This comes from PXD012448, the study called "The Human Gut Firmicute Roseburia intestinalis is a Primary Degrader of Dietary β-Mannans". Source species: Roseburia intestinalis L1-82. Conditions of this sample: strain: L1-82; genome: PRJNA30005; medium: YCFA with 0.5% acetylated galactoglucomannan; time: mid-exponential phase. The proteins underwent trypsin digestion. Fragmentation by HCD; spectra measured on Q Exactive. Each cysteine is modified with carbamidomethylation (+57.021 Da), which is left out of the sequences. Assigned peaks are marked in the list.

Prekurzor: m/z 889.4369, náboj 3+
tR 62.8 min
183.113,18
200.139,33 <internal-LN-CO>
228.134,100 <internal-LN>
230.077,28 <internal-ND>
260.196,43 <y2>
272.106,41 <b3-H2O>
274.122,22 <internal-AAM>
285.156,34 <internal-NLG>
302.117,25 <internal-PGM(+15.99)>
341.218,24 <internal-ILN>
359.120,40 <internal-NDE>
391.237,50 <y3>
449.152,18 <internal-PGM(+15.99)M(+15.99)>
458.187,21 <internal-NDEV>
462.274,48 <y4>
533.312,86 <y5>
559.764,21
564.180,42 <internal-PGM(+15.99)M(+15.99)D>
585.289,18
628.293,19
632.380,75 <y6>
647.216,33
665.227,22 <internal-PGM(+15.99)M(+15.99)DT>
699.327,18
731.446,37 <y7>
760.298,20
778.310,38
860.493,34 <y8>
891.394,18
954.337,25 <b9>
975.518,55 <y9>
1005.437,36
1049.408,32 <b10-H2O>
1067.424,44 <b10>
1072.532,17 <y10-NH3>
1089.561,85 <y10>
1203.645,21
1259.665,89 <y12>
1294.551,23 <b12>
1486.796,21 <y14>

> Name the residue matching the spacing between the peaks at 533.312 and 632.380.
They sit 99.068 apart, and that matches valine (V) (residue mass 99.068).

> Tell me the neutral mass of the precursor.
Evaluating 3 × (m/z − 1.00728) gives 2665.289 Da.

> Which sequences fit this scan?
1. ASMPGM(+15.99)M(+15.99)DTILNLGLNDEVVAAMIK, 0.90

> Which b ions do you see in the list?
b9, b10 and b12.

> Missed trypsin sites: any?
Count: 0.